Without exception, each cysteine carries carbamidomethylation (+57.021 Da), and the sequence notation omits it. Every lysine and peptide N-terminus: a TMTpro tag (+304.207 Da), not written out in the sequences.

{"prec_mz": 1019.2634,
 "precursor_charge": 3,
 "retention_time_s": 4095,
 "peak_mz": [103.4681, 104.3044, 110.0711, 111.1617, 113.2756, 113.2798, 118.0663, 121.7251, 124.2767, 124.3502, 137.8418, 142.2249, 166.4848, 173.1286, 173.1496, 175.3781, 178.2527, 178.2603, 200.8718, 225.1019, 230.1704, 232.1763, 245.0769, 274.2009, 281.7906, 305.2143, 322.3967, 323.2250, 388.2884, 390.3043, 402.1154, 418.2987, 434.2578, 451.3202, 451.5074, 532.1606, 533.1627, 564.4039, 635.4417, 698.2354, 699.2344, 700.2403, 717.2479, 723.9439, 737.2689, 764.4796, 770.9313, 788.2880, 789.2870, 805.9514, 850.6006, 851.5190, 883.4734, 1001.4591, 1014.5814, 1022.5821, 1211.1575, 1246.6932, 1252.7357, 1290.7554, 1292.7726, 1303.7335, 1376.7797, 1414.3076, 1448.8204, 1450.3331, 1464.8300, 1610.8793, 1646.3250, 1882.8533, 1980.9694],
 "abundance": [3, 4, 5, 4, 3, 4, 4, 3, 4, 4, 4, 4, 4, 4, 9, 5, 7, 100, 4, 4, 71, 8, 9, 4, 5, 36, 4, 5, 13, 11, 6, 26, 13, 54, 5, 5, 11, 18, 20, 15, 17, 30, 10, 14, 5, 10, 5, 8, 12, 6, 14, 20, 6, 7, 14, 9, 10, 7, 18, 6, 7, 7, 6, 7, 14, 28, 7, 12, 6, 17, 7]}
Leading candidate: LKGTEDELDKYSEALK
Est. probability: 0.99
Modifications: only the fixed ones | Formula: C112[13C]28H231N23[15N]8O42 | Monoisotopic mass: 3054.7595 Da | Error: +2.9 ppm | Cleavages seen: 10 of 15 | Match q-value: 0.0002
Labelled peaks: 305.2143 intact tag, 390.3043 a1, 418.2987 b1, 451.3202 y1, 564.4039 y2, 635.4417 y3, 723.9439 y7(2+), 764.4796 y4, 850.6006 b2, 851.5190 y5, 1014.5814 y6, 1246.6932 b14(2+), 1252.7357 b6

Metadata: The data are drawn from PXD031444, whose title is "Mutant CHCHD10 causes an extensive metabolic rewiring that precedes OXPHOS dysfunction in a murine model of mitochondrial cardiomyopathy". Species: Mus musculus. Experimental condition: material: heart. Digestion was done with trypsin. The peptide ions were fragmented by HCD; the mass spectrometer was Orbitrap Fusion Lumos.